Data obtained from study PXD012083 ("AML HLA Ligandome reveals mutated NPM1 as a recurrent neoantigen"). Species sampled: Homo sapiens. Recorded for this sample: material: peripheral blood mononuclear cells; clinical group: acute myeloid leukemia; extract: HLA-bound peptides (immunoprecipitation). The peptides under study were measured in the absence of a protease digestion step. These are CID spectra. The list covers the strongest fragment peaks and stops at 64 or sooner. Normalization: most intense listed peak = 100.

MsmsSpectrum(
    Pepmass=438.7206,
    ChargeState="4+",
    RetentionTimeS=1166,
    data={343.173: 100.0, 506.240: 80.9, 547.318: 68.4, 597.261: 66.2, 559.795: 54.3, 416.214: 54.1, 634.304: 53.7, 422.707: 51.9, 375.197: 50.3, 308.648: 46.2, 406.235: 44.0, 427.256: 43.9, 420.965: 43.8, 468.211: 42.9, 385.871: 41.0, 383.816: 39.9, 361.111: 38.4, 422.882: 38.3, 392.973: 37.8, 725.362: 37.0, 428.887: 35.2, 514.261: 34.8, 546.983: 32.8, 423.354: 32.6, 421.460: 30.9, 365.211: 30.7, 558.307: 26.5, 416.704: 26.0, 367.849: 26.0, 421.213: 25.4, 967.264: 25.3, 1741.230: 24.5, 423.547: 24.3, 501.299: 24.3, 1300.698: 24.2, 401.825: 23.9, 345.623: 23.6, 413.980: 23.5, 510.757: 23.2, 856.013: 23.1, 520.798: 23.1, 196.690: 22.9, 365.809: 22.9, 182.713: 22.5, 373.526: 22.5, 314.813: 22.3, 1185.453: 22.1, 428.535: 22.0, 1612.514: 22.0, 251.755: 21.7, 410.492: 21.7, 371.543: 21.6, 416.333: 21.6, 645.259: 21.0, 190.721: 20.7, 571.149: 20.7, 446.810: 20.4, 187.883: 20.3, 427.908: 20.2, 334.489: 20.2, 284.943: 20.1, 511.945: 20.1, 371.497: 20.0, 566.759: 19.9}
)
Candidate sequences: {"[-17.0265]-QAREEKHQKQMERA": 0.90}
Theoretical neutral mass: 1750.8533 Da
Precursor error: -0.0 ppm
Intensity explained: 35%
Order not shown by the fragments: Q1-E4, H7-K9, E12-A14
Fragment annotation:
375.197 → y3
506.240 → y4
634.304 → y5
514.261 → y8++
343.173 → y8+++
385.871 → y9+++
428.887 → y10+++
597.261 → b5
725.362 → b6
559.795 → b9++
373.526 → b9+++
416.214 → b10+++
308.648 → y5-H2O++
422.707 → b7-H2O++